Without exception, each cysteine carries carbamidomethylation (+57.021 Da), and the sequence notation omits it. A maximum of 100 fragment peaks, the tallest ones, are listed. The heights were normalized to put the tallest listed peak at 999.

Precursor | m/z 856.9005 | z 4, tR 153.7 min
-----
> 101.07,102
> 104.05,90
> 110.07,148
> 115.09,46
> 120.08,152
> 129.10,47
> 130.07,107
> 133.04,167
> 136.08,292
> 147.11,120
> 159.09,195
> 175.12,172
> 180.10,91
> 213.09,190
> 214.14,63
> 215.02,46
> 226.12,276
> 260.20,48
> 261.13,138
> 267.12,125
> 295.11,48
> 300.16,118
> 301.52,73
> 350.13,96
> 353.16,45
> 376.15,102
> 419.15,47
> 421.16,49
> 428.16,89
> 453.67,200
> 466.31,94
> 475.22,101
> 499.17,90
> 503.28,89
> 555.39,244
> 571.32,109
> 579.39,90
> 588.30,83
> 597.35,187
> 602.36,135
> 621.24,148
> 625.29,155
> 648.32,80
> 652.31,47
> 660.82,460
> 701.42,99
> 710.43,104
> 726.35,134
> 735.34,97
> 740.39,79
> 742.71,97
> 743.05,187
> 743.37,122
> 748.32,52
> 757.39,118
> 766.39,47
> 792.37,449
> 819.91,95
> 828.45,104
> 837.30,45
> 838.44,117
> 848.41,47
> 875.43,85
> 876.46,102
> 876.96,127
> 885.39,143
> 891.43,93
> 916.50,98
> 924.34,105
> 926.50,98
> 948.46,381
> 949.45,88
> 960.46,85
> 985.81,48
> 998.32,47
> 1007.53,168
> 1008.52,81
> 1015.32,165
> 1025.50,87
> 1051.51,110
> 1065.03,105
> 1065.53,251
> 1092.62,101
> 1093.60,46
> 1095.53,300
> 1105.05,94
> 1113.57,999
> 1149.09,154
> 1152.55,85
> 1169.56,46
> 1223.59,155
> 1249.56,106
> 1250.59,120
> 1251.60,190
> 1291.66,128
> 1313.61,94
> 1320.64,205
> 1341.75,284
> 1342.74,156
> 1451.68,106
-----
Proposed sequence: YMNCGQTCIAPDYVLCHPSIQSQVVENIK (99%)
Molecular formula: C146H230N40O47S4
Monoisotopic mass: 3423.5720 Da
Error: +0.3 ppm
Cleavages seen: 14 of 28
Labelled peaks: 147.11 (y1) | 260.20 (y2) | 503.28 (y4) | 602.36 (y5) | 701.42 (y6) | 916.50 (y8) | 1341.75 (y12) | 819.91 (y14^2) | 876.46 (y15^2) | 1007.53 (y17^2) | 1065.03 (y18^2) | 1113.57 (y19^2) | 742.71 (y19^3) | 1149.09 (y20^2) | 766.39 (y20^3) | 295.11 (b2) | 129.10 (y1-H2O) | 1105.05 (y19-NH3^2) | 837.30 (b7-H2O) | 998.32 (b8-NH3) | 267.12 (a2) | 376.15 (internal-PDY) | 475.22 (internal-PDYV) | 101.07 (imm. Q) | 104.05 (imm. M) | 110.07 (imm. H) | 133.04 (imm. C(cam)) | 136.08 (imm. Y) | 743.05 (y19^3 isotope) | 876.96 (y15^2 isotope) | 1065.53 (y18^2 isotope)

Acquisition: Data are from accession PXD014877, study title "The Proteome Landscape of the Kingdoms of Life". Conditions of this sample: organism: Gallus gallus; fraction: high-pH fraction 7. Protease used: trypsin. How were the spectra acquired? On Q Exactive, using HCD.